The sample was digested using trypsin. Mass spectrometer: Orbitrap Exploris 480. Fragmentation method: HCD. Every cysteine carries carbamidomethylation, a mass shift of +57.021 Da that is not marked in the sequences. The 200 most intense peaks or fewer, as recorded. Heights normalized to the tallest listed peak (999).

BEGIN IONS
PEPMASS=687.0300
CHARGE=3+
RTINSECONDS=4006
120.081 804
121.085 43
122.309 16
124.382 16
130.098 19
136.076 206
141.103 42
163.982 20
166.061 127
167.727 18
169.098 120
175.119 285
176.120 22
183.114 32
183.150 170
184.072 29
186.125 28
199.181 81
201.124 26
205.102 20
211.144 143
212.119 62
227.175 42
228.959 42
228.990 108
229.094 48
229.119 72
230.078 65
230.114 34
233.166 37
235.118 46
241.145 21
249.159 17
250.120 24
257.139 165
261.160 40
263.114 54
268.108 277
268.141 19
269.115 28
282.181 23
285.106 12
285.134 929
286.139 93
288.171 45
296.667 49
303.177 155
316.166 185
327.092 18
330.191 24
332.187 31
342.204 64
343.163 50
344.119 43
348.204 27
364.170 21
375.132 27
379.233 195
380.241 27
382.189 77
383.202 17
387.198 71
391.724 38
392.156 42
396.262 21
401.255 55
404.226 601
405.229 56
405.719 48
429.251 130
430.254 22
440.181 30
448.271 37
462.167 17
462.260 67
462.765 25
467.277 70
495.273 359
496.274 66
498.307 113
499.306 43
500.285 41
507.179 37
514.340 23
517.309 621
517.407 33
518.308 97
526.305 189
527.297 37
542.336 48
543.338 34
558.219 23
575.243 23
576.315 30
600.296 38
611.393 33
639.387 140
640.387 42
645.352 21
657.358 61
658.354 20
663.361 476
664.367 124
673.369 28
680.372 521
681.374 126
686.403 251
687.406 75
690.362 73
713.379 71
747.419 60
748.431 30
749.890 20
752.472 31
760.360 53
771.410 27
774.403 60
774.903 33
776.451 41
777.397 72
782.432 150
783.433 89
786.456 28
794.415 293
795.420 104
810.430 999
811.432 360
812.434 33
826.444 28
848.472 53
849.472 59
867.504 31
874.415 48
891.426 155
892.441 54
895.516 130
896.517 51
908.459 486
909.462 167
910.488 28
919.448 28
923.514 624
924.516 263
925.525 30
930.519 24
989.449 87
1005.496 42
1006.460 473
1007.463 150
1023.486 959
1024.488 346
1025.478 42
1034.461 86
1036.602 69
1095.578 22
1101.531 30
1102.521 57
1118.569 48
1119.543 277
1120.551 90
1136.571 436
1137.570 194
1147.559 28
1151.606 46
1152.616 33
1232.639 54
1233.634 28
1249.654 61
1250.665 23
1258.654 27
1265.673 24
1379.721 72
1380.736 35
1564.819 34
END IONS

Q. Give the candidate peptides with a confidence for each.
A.
1) FHPLPAFLLDNNYLTQR: 99%

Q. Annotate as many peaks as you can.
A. b7 = 810.430, y8 = 1023.486, b2 = 285.134, immonium F = 120.081, b8 = 923.514, y4 = 517.309, y3 = 404.226, y5 = 680.372, y7 = 908.459, b6 = 663.361, y8-NH3 = 1006.460, y9 = 1136.571, b7 isotope = 811.432, b4 = 495.273, y8 isotope = 1024.488, y6 = 794.415, y1 = 175.119, y9-NH3 = 1119.543, b8 isotope = 924.516, immonium Y = 136.076, int. PLPA = 379.233, y9 isotope = 1137.570, int. PLPAF = 526.305, int. PAF = 316.166, int. PL-CO = 183.150, y7 isotope = 909.462, a2 = 257.139, y2 = 303.177, y7-NH3 = 891.426, a7 = 782.432, y8-NH3 isotope = 1007.463, int. PL = 211.144, int. PLPAFL = 639.387, a8 = 895.516, int. LPAF = 429.251, y5 isotope = 681.374, b6 isotope = 664.367, int. PA = 169.098, y6 isotope = 795.420, y4 isotope = 518.308, b2 isotope = 286.139, y9-NH3 isotope = 1120.551, a7 isotope = 783.433, int. LL-CO = 199.181, b3 = 382.189, b12 2+ = 690.362, y6-NH3 = 777.397, b12 = 1379.721, int. LD = 229.119, y3-NH3 = 387.198, a4 = 467.277, b9 = 1036.602, b8 2+ = 462.260, b4 isotope = 496.274, int. DN = 230.078, int. LLD = 342.204, y10 = 1249.654, int. PAFLLD = 657.358, y13-NH3 2+ = 774.403, y3 isotope = 405.229, y10-NH3 = 1232.639, a8 isotope = 896.517, int. LDN = 343.163, b5 2+ = 296.667, b7 2+ = 405.719, int. PAFLL = 542.336, int. NN = 229.094, y9-H2O = 1118.569, int. HP = 235.118, immonium F isotope = 121.085, int. DNN = 344.119, int. NNY = 392.156, int. PLPAFL isotope = 640.387, int. PA-CO = 141.103, int. LL = 227.175, y4-NH3 = 500.285, int. FL = 261.160, int. FL-CO = 233.166, b12 isotope = 1380.736, y13 = 1564.819, int. PAFLL isotope = 543.338, int. TQ = 230.114, y13-NH3 2+ isotope = 774.903, b7 2nd isotope = 812.434, b6 2+ = 332.187, b8 2nd isotope = 925.525, b10 2+ = 576.315, y10-NH3 isotope = 1233.634, int. HPL = 348.204, int. LD-CO = 201.124, b8 2+ isotope = 462.765, b11 = 1265.673, y10 isotope = 1250.665, int. LPA = 282.181, int. LPAF isotope = 430.254, b6-H2O = 645.352

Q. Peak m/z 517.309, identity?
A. Peak m/z 517.309 -> y4: the last 4 residues (LTQR), charge 1+.

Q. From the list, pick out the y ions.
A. y1, y2, y3, y4, y5, y6, y7, y8, y9, y10 and y13.

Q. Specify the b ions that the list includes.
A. b2, b3, b4, b5, b6, b7, b8, b9, b10, b11 and b12.